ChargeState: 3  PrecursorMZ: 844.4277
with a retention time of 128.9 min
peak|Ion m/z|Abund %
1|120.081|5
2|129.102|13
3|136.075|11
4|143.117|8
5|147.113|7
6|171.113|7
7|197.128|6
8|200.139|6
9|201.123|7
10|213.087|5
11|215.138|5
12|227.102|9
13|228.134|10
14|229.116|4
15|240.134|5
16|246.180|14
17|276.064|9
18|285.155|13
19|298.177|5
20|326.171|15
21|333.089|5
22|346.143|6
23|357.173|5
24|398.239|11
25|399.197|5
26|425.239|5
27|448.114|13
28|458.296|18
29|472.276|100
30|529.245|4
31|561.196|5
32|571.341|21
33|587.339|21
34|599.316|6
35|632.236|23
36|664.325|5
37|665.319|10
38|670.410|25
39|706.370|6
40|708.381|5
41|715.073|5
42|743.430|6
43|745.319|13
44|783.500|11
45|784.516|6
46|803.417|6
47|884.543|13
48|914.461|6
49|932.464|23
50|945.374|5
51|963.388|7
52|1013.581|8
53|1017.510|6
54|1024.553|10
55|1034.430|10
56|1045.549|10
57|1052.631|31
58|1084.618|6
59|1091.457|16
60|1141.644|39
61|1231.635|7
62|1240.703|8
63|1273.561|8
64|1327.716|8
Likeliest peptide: DC[+57.0215]GDLALW[+31.9898]AGLSVGAETIVVPEVK (confidence 90%)
Modified residues: carbamidomethylation on C2 and dioxidation on W8 | Formula: C111H179N27O38S | Calculated monoisotopic mass: 2530.2625 Da | Matched intensity: 63% | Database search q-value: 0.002 | Source protein: ATP-dependent 6-phosphofructokinase (pfkA, P65694) | Residues: 174-197 | Precursor neutral mass: 2530.261 Da | Order taken from the database: D1-C2, L11-S12, P21-E22
Fragment ions: y1+ 147.113, y2+ 246.180, y4+ 472.276, y5+ 571.341, y6+ 670.410, y7+ 783.500, y8+ 884.543, y9+ 1013.581, y10+ 1084.618, y11+ 1141.644, y12+ 1240.703, b2+ 276.064, b3+ 333.089, b4+ 448.114, b5+ 561.196, b6+ 632.236, b7+ 745.319, b8+ 963.388, b9+ 1034.430, b10+ 1091.457, y1-H2O+ 129.102, b8-H2O+ 945.374, b12-H2O+ 1273.561, GL-CO internal 143.117, GL internal 171.113, VP internal 197.128, LS internal 201.123, TI internal 215.138, PE internal 227.102, VGA internal 228.134, DL internal 229.116, VPE internal 326.171, VVPE internal 425.239

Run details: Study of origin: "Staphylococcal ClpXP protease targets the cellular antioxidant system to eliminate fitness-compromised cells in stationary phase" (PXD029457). Sample species: Staphylococcus aureus. Digest: trypsin. The mass spectrometer was Orbitrap Fusion Lumos.